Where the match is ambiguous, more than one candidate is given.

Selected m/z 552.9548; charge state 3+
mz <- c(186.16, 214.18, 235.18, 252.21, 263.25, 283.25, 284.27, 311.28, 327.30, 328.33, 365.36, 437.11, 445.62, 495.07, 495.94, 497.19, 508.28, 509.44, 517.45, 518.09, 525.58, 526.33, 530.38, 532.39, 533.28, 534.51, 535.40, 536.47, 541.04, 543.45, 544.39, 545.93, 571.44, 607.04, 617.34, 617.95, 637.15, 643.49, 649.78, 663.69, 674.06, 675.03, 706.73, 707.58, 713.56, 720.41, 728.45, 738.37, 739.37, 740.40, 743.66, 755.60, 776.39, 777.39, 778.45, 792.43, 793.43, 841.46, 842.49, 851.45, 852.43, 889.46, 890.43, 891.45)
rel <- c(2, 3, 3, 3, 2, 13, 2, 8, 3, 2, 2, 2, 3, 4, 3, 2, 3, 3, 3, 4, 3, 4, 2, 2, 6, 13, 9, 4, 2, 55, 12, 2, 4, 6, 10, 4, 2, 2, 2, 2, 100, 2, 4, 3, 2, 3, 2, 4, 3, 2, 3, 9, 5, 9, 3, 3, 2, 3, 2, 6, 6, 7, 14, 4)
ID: FYIETNLKDTDAVK
ID confidence: good, 95%
PTMs: none
Formula: C75H117N17O25
Theoretical neutral mass: 1655.8407 Da
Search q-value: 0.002
Precursor neutral mass: 1655.843 Da
Order not fixed by the main ion series: E4-N6, K8-D9, T10-K14
What each peak is:
283.25	a2
533.28	y5
617.34	y11²⁺
674.06	y12²⁺
755.60	y13²⁺
776.39	y7
889.46	y8

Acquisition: Sample species: Magallana gigas. Recorded for this sample: material: gill mitochondria; extract: phosphoprotein-enriched mitochondrial proteins. The digestion used trypsin. Fragment masses are of low resolution, good to about 0.5 m/z.